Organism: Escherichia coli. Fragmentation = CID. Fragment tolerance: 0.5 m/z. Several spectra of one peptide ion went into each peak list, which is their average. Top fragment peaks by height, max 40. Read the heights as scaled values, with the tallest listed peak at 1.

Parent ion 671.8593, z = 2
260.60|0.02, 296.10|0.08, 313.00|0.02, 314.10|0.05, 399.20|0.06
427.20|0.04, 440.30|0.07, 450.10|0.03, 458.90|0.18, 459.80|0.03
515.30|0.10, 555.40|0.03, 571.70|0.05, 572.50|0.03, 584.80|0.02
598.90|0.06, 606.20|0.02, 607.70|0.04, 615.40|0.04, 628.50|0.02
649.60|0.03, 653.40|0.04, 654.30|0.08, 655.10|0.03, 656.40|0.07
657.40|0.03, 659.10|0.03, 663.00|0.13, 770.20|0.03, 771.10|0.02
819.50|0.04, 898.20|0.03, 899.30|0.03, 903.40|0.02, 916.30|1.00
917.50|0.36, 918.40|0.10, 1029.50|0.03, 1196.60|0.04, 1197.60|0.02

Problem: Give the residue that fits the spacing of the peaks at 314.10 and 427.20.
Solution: Measured gap 113.10 versus residue mass 113.08: a match to leucine or isoleucine (L/I).

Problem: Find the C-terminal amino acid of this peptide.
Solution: The residue is glutamine (Q).

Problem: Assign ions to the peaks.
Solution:
440.30 → y3
555.40 → y4
656.40 → y5
819.50 → y6
916.30 → y7
458.90 → y7^2+
1029.50 → y8
515.30 → y8^2+
571.70 → y9^2+
615.40 → y10^2+
314.10 → b3
427.20 → b4
903.40 → b8
1196.60 → b10
899.30 → y7-NH3
296.10 → b3-H2O
399.20 → a4
663.00 → p-H2O^2+
657.40 → y5 isotope
1197.60 → b10 isotope

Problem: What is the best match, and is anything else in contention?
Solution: LSLLPYTDRHQ
Conf.: 0.99
Next best: none close

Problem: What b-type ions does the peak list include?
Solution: b3, b4, b8 and b10.